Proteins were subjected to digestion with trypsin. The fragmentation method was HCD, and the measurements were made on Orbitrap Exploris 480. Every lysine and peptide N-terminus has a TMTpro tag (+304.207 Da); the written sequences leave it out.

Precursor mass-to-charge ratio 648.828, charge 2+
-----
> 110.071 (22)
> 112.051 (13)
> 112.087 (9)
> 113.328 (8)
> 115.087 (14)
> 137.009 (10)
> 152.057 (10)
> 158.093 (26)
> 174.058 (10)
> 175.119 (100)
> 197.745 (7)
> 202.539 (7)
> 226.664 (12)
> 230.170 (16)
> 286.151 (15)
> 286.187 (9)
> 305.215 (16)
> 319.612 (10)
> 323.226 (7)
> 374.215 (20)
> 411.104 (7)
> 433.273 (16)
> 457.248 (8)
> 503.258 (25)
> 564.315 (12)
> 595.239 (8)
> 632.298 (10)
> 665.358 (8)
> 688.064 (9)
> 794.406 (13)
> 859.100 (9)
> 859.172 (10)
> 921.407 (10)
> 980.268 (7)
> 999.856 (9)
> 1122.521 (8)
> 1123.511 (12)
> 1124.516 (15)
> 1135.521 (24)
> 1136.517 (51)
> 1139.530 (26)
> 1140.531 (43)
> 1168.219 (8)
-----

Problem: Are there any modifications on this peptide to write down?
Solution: No, none.

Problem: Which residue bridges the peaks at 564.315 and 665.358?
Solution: The gap amounts to 101.043; the matching residue is threonine (T) at residue mass 101.048.

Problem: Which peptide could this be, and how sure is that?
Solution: AGMTEEAQR
P(correct): 99%

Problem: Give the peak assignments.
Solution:
175.119	y1
158.093	y1-17
503.258	y4
374.215	y3
433.273	b2
305.215	tag ion
286.151	y2-17
794.406	b5
564.315	b3
921.407	y8
632.298	y5
112.087	imm R-17
665.358	b4

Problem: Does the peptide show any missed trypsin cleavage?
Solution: No missed cleavages.

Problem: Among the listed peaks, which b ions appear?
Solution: b2, b3, b4 and b5.

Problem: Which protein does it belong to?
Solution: Nuclear pore complex protein Nup107 (NUP107, P57740), residues 356 to 364.